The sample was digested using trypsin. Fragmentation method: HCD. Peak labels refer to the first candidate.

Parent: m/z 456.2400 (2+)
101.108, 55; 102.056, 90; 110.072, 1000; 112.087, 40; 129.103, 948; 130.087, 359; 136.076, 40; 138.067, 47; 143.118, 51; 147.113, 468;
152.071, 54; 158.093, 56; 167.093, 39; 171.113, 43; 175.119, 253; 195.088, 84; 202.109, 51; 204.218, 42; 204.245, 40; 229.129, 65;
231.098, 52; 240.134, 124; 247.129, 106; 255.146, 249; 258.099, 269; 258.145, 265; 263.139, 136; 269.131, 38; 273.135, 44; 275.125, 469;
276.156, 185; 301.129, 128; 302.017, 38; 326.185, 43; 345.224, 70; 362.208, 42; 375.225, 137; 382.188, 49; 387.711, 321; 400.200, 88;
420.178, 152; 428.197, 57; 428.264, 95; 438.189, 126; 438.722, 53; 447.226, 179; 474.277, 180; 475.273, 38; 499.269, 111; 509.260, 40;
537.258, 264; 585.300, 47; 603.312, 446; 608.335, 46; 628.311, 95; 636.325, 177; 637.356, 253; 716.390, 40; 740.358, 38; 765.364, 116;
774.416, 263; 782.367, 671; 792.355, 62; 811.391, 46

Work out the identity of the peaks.
147.11 -> y1+ +K, 276.16 -> y2+ +E, 375.23 -> y3+ +V, 637.36 -> y5+ +YV, 774.42 -> y6+ +H, 387.71 -> y6++, 275.13 -> b2+ +HH, 438.19 -> b3+ +Y, 537.26 -> b4+ +V, 269.13 -> b4++, 636.33 -> b5+ +V, 765.36 -> b6+ +E, 129.10 -> y1-H2O+, 130.09 -> y1-NH3+, 258.15 -> y2-H2O+, 420.18 -> b3-H2O+, 247.13 -> a2+, 509.26 -> a4+, 608.34 -> a5+, 263.14 -> internal YV, 273.14 -> internal HY-CO, 301.13 -> internal HY, 362.21 -> internal YVV, 400.20 -> internal HYV, 499.27 -> internal HYVV, 101.11 -> immonium K, 102.06 -> immonium E, 110.07 -> immonium H, 136.08 -> immonium Y

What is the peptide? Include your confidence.
HHYVVEK (secure, 99%)

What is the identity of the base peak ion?
m/z 110.072, ion immonium H, the immonium ion of histidine.

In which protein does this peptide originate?
Titin (TTN, Q8WZ42), residues 29408 to 29414.